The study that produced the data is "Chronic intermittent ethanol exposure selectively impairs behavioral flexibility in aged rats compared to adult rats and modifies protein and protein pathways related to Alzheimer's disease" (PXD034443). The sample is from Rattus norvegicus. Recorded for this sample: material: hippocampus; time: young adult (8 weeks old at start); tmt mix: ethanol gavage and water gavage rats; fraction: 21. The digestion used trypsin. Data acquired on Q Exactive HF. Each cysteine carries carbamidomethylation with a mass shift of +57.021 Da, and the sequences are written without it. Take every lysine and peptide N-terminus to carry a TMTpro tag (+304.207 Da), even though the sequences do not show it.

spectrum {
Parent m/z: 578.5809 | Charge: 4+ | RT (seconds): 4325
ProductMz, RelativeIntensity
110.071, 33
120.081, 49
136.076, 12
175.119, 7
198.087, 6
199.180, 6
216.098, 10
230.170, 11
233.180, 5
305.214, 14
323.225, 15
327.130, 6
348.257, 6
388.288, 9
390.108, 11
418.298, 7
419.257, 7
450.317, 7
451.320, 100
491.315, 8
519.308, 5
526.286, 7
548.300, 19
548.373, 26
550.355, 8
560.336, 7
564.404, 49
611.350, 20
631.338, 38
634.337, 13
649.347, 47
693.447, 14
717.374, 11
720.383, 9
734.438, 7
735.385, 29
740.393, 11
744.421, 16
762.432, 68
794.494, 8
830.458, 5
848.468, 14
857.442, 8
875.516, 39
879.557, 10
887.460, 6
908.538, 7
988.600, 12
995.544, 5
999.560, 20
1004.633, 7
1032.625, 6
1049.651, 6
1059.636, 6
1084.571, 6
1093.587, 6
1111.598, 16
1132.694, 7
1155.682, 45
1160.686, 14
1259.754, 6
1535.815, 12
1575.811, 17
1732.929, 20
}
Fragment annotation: 198.087 -> internal NT-H2O, 216.098 -> internal NT, 305.214 -> whole tag, 419.257 -> b1, 451.320 -> y1, 548.300 -> b2, 564.404 -> y2, 631.338 -> b3-H2O, 649.347 -> b3, 693.447 -> y3, 734.438 -> a4, 744.421 -> b4-H2O, 762.432 -> b4, 794.494 -> y4, 875.516 -> b5, 908.538 -> y5, 988.600 -> b6, 1059.636 -> b7
Candidates, best first:
- NETIILANTENTELK, 99%
Chemical formula: C88[13C]14H173N21[15N]4O34
Theoretical neutral mass: 2310.2928 Da
Precursor mass error: +0.7 ppm
Bonds covered: 12 of 14
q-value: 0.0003
Protein: Twinfilin-1 (Twf1, Q5RJR2)
Position in protein: 209-223
Order not shown by the fragments: N8-E10